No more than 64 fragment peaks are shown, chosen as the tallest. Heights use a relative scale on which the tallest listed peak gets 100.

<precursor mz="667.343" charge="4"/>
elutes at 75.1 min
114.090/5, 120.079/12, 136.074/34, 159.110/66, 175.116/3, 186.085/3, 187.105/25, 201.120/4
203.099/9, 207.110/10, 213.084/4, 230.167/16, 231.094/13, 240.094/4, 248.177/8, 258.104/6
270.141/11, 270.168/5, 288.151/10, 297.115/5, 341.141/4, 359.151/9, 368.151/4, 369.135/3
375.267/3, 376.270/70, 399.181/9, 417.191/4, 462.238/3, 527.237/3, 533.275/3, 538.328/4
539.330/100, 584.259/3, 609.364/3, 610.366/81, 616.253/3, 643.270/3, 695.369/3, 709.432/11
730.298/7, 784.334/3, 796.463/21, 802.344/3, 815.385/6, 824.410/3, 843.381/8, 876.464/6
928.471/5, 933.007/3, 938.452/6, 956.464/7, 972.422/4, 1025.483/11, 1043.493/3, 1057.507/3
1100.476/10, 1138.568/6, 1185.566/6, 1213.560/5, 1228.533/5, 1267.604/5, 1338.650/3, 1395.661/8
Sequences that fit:
  SVTEQGAELSNEERNLLSVAYK[TMT6plex] (prob. 90%)
PTMs: a TMT 6/10/11-plex tag on K22
Elemental formula: C111[13C]4H189N30[15N]O41
Matched intensity: 74%
Bond coverage: 10 of 21
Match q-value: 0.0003
Observed mass: 2665.343 Da
Order taken from the database: S1-V2, Q5-E8, S10-L17
Assignments: [(539.330, "y2"), (610.366, "y3"), (376.270, "y1"), (159.110, "a2"), (136.074, "Imm-Y"), (187.105, "b2"), (796.463, "y5"), (230.167, "cleaved tag"), (231.094, "int(TE)"), (270.141, "b3-H2O"), (709.432, "y4"), (288.151, "b3"), (399.181, "b4-H2O"), (359.151, "int(TEQ)"), (203.099, "int(TE-CO)"), (258.104, "int(EQ)"), (876.464, "y13 2+"), (270.168, "y2 2+"), (240.094, "int(EQ-H2O)"), (201.120, "int(VT)"), (341.141, "int(TEQ-H2O)"), (213.084, "int(TE-H2O)"), (417.191, "b4"), (584.259, "b6-H2O"), (527.237, "b5-H2O"), (933.007, "y14 2+"), (186.085, "int(QG)"), (802.344, "b8"), (784.334, "b8-H2O")]

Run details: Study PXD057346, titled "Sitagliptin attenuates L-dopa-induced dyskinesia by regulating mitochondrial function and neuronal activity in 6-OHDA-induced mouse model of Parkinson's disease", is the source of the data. The specimen is from Mus musculus. Recorded for this sample: run type: fraction series; material: striatum; mixed conditions: vehicle + L-dopa and sitagliptin + L-dopa; fraction: fraction 09. The peptides result from digestion with trypsin. MS/MS on Orbitrap Exploris 240, fragmentation by HCD.